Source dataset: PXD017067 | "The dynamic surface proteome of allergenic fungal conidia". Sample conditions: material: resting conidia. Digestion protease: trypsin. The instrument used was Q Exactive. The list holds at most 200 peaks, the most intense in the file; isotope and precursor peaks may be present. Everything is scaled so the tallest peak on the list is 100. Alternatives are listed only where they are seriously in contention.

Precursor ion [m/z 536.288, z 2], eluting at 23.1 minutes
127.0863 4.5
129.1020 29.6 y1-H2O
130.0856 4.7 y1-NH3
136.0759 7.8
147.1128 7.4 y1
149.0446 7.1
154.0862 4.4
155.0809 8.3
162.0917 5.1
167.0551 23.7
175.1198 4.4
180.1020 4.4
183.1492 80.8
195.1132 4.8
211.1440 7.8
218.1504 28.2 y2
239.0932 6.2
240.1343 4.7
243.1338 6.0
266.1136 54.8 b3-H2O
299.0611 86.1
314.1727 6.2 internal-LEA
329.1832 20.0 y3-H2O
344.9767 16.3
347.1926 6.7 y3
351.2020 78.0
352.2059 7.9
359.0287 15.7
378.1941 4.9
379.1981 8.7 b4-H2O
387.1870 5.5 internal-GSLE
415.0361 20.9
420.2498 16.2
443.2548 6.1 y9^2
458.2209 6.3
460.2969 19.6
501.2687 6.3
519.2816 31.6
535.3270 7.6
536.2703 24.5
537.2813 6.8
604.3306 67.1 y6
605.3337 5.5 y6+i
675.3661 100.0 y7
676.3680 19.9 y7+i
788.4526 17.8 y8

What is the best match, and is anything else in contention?
EGPIAGSLEAK, probability 99%

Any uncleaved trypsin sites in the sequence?
No.

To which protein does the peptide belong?
Outer mitochondrial membrane protein porin (AFUA_4G06910, Q4WNT7, Aspergillus fumigatus), residues 51 to 61.

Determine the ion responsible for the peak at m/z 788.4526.
m/z 788.4526: y8, the last 8 residues (IAGSLEAK), charge 1+.

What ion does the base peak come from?
The peak at m/z 675.3661 belongs to y7, i.e. the last 7 residues (AGSLEAK), charge 1+.